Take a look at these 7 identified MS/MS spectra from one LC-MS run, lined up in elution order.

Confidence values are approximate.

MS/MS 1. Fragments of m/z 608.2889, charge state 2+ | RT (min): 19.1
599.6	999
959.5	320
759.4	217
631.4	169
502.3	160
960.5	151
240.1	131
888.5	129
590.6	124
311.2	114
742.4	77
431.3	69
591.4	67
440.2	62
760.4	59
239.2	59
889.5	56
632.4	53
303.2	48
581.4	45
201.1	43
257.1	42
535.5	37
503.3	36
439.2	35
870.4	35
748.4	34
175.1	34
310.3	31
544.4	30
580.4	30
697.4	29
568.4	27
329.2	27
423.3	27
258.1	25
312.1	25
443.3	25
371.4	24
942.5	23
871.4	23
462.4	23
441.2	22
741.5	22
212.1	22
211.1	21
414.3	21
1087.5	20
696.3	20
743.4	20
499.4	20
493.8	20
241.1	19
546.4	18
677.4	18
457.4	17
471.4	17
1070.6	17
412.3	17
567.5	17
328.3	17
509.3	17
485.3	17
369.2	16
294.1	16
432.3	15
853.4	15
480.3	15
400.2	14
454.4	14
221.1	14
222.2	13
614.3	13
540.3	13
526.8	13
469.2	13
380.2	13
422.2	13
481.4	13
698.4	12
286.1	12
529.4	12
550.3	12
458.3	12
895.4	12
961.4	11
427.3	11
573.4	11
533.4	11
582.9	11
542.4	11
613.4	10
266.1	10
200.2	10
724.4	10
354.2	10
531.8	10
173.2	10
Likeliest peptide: QQAEQEAQQR (confidence 0.99)
Theoretical neutral mass: 1214.5640 Da
Ions assigned:
m/z 175.1: y1
m/z 239.2: b2-H2O
m/z 240.1: b2-NH3
m/z 257.1: b2
m/z 303.2: y2
m/z 310.3: b3-H2O
m/z 311.2: b3-NH3
m/z 414.3: y3-NH3
m/z 431.3: y3
m/z 432.3: y3 M+1
m/z 439.2: b4-H2O
m/z 440.2: b4-NH3
m/z 441.2: b4-NH3 M+1
m/z 502.3: y4
m/z 503.3: y4 M+1
m/z 544.4: y9^2
m/z 599.6: precursor-H2O^2
m/z 631.4: y5
m/z 632.4: y5 M+1
m/z 696.3: b6-H2O
m/z 697.4: b6-NH3
m/z 698.4: b6-NH3 M+1
m/z 742.4: y6-NH3
m/z 743.4: y6-NH3 M+1
m/z 759.4: y6
m/z 760.4: y6 M+1
m/z 870.4: y7-H2O
m/z 888.5: y7
m/z 889.5: y7 M+1
m/z 942.5: y8-NH3
m/z 959.5: y8
m/z 960.5: y8 M+1
m/z 1087.5: y9

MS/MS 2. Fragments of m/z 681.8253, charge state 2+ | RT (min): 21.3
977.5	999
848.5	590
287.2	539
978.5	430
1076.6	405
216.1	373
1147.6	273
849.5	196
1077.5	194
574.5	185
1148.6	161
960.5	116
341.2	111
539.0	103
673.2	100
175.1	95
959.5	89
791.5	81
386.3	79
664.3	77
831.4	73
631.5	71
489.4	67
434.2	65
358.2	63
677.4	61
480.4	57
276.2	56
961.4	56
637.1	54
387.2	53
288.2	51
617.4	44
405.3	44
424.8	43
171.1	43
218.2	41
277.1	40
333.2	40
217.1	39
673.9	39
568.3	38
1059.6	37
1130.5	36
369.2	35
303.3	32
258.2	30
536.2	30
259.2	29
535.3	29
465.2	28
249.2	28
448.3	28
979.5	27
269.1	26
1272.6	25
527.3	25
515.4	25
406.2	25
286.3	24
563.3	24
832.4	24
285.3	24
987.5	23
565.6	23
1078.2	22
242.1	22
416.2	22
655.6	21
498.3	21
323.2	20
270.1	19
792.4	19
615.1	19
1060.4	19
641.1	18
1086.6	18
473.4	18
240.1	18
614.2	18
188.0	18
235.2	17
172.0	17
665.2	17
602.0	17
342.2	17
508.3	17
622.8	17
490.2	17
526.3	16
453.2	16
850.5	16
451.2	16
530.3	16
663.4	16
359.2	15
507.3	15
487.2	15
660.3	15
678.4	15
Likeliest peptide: TNAVEGNNEMKR (confidence 0.99)
Theoretical neutral mass: 1361.6358 Da
Ions assigned:
m/z 175.1: y1
m/z 216.1: b2
m/z 269.1: b3-H2O
m/z 285.3: y2-H2O
m/z 286.3: y2-NH3
m/z 287.2: b3
m/z 303.3: y2
m/z 358.2: a4
m/z 369.2: b4-NH3
m/z 386.3: b4
m/z 424.8: y7^2
m/z 434.2: y3
m/z 489.4: y8^2
m/z 498.3: b5-NH3
m/z 515.4: b5
m/z 539.0: y9^2
m/z 563.3: y4
m/z 574.5: y10^2
m/z 673.2: precursor-H2O^2
m/z 677.4: y5
m/z 678.4: y5 M+1
m/z 791.5: y6
m/z 792.4: y6 M+1
m/z 831.4: y7-NH3
m/z 832.4: y7-NH3 M+1
m/z 848.5: y7
m/z 849.5: y7 M+1
m/z 959.5: y8-H2O
m/z 960.5: y8-NH3
m/z 961.4: y8-NH3 M+1
m/z 977.5: y8
m/z 978.5: y8 M+1
m/z 1059.6: y9-NH3
m/z 1076.6: y9
m/z 1077.5: y9 M+1
m/z 1130.5: y10-NH3
m/z 1147.6: y10
m/z 1148.6: y10 M+1

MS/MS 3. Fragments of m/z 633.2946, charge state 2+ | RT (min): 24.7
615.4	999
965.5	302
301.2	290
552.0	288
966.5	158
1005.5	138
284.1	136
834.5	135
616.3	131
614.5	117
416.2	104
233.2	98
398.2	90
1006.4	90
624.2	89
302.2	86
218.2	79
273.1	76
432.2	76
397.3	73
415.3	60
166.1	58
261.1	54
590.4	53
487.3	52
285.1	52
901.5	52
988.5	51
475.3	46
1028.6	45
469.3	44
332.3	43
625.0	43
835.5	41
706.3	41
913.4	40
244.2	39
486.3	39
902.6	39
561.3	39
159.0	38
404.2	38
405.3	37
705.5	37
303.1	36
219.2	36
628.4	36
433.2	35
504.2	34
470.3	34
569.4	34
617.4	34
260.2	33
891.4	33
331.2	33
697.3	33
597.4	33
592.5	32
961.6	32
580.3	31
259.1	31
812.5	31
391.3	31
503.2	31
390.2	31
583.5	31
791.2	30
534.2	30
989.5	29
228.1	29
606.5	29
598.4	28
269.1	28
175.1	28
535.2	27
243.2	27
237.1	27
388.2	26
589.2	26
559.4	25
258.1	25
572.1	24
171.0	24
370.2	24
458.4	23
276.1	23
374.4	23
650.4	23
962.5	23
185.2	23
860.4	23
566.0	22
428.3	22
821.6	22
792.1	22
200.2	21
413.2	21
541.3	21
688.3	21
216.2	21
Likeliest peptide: YHMETESQLK (confidence 0.99)
Theoretical neutral mass: 1264.5758 Da
Ions assigned:
m/z 243.2: y2-NH3
m/z 260.2: y2
m/z 273.1: a2
m/z 301.2: b2
m/z 370.2: y3-H2O
m/z 388.2: y3
m/z 404.2: a3
m/z 432.2: b3
m/z 475.3: y4
m/z 552.0: y9^2
m/z 561.3: b4
m/z 624.2: precursor-H2O^2
m/z 705.5: y6
m/z 834.5: y7
m/z 835.5: y7 M+1
m/z 860.4: b7-H2O
m/z 965.5: y8
m/z 966.5: y8 M+1
m/z 988.5: b8-H2O
m/z 989.5: b8-H2O M+1
m/z 1006.4: b8

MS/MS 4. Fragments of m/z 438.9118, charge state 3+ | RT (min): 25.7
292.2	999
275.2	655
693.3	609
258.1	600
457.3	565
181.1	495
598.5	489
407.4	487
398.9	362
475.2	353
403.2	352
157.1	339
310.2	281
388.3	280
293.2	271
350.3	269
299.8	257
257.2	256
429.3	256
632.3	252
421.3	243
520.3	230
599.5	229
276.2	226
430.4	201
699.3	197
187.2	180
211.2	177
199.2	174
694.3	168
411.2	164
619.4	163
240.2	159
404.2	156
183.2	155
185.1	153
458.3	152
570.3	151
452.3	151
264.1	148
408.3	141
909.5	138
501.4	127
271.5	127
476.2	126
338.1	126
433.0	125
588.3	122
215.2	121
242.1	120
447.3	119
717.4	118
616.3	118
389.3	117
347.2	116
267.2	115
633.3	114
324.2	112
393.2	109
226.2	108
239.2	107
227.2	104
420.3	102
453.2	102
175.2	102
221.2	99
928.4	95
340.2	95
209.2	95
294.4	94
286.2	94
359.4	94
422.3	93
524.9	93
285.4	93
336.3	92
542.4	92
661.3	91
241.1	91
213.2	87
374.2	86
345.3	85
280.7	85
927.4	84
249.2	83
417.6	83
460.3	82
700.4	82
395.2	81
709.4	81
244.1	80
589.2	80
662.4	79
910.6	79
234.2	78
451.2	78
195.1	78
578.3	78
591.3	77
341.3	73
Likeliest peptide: EHAHIEPIIQK (confidence 0.99)
Theoretical neutral mass: 1313.7092 Da
Ions assigned:
m/z 195.1: y3^2
m/z 249.2: b2-H2O
m/z 267.2: b2
m/z 275.2: y2
m/z 299.8: y5^2
m/z 310.2: a3 or b8^3
m/z 338.1: b3
m/z 359.4: b6^2
m/z 388.3: y3
m/z 398.9: b7-H2O^2
m/z 457.3: b4-H2O
m/z 458.3: b4-H2O M+1
m/z 475.2: b4
m/z 476.2: b4 M+1
m/z 501.4: y4
m/z 524.9: y9^2
m/z 588.3: b5
m/z 598.5: y5
m/z 599.5: y5 M+1
m/z 717.4: b6
m/z 927.4: b8

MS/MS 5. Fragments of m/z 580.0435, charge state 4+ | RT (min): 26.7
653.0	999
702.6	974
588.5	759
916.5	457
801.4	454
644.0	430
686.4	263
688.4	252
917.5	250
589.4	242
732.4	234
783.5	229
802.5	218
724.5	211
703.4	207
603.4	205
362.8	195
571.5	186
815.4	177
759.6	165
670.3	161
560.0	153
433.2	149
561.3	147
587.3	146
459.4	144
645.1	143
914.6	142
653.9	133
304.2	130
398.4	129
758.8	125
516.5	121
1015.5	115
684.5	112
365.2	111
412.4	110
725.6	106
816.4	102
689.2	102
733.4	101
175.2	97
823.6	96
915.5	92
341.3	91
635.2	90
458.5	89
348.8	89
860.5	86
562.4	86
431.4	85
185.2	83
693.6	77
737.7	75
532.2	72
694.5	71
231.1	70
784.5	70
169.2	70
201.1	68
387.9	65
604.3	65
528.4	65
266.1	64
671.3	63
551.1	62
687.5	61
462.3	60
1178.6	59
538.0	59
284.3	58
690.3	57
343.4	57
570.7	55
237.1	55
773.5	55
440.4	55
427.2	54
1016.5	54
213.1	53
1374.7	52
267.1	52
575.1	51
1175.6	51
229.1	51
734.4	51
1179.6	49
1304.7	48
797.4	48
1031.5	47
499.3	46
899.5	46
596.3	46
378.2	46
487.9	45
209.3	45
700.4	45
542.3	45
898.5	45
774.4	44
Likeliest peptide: VDKEDTIIVEGSGNKEAVEER (confidence 0.99)
Theoretical neutral mass: 2316.1445 Da
Ions assigned:
m/z 175.2: y1
m/z 304.2: y2
m/z 343.4: b3
m/z 433.2: y3
m/z 487.9: y8^2
m/z 516.5: y9^2
m/z 532.2: y4
m/z 560.0: y10^2
m/z 587.3: b5
m/z 588.5: y11^2
m/z 603.4: y5
m/z 604.3: y5 M+1
m/z 644.0: b12^2
m/z 653.0: y12^2
m/z 670.3: b6-H2O
m/z 688.4: b6
m/z 689.2: b6 M+1
m/z 702.6: y13^2
m/z 732.4: y6
m/z 733.4: y6 M+1
m/z 758.8: y14^2
m/z 773.5: a7
m/z 783.5: b7-H2O
m/z 801.4: b7
m/z 802.5: b7 M+1
m/z 815.4: y15^2
m/z 860.5: y7
m/z 914.6: b8
m/z 915.5: b8 M+1
m/z 1031.5: y9
m/z 1175.6: y11
m/z 1304.7: y12

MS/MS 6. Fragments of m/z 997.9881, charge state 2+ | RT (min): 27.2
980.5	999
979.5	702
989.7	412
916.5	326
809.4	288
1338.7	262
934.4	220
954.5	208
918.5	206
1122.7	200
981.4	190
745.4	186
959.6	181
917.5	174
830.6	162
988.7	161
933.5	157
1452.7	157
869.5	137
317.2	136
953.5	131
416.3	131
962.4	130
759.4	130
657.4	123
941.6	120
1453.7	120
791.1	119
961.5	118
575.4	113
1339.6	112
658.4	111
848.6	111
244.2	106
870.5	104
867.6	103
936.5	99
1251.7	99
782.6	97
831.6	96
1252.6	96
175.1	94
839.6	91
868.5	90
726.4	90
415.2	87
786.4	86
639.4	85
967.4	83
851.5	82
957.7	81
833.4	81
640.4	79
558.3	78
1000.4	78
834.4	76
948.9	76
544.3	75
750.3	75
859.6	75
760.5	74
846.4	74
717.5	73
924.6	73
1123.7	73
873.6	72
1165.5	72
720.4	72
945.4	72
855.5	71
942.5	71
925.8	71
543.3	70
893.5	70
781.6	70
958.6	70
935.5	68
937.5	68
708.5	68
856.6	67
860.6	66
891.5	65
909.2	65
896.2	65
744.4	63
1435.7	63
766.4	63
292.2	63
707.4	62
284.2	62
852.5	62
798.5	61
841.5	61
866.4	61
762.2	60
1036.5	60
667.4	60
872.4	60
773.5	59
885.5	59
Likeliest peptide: LGEDKNSEYEATNQVGLK (confidence 0.99)
Theoretical neutral mass: 1993.9593 Da
Ions assigned:
m/z 317.2: y3
m/z 415.2: b4
m/z 416.3: y4
m/z 543.3: b5
m/z 544.3: y5
m/z 639.4: b6-H2O
m/z 657.4: b6
m/z 658.4: y6
m/z 726.4: b7-H2O
m/z 744.4: b7
m/z 759.4: y7
m/z 760.5: y7 M+1
m/z 791.1: y14^2
m/z 830.6: y8
m/z 831.6: y8 M+1
m/z 848.6: y15^2
m/z 855.5: b8-H2O
m/z 873.6: b8
m/z 941.6: y17^2
m/z 959.6: y9
m/z 1036.5: b9
m/z 1122.7: y10
m/z 1123.7: y10 M+1
m/z 1165.5: b10
m/z 1251.7: y11
m/z 1252.6: y11 M+1
m/z 1338.7: y12
m/z 1339.6: y12 M+1
m/z 1435.7: y13-NH3
m/z 1452.7: y13
m/z 1453.7: y13 M+1

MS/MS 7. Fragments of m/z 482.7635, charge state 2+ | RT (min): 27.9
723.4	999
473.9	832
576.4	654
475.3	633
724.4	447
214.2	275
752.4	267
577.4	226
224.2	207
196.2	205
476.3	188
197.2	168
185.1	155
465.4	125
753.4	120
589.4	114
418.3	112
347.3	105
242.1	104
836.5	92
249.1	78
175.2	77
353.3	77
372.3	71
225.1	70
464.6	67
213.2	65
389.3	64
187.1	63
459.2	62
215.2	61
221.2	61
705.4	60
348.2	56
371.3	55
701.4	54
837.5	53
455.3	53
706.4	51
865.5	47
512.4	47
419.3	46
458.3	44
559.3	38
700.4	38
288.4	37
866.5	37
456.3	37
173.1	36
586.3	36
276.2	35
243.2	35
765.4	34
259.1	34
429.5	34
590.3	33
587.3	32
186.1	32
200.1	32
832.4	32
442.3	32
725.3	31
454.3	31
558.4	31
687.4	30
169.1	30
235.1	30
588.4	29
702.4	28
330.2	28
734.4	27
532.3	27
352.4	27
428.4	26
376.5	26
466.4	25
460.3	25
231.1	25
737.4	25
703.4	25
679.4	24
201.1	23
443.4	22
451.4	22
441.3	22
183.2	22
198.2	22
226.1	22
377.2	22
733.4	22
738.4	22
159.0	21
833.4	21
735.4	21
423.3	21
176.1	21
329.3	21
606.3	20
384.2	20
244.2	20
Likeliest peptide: QLFTGAATR (confidence 0.99)
Theoretical neutral mass: 963.5138 Da
Ions assigned:
m/z 175.2: y1
m/z 214.2: a2
m/z 224.2: b2-H2O
m/z 242.1: b2
m/z 276.2: y2
m/z 329.3: y3-H2O
m/z 330.2: y3-NH3
m/z 347.3: y3
m/z 371.3: b3-H2O
m/z 372.3: b3-NH3
m/z 389.3: b3
m/z 418.3: y4
m/z 458.3: y5-NH3
m/z 473.9: precursor-H2O^2
m/z 475.3: y5
m/z 476.3: y5 M+1
m/z 559.3: y6-NH3
m/z 576.4: y6
m/z 577.4: y6 M+1
m/z 705.4: y7-H2O
m/z 723.4: y7
m/z 724.4: y7 M+1
m/z 836.5: y8
m/z 837.5: y8 M+1

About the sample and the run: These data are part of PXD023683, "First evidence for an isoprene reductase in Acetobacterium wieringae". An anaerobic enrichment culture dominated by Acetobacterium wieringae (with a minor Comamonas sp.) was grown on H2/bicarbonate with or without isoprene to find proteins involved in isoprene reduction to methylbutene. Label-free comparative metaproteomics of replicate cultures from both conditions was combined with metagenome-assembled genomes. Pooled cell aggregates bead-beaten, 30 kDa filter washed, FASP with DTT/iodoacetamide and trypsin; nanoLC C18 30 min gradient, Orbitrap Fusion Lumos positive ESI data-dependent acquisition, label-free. Recorded for this sample: organism: enrichment culture (Acetobacterium wieringae and Comamonas sp.); material: cells; medium: H2/bicarbonate minimal medium; treatment: no isoprene; time: 10 days. Digestion enzyme: trypsin. Precursors were fragmented using HCD; instrument: Orbitrap Fusion Lumos. Low-resolution MS/MS; allow 0.5 m/z on fragment masses.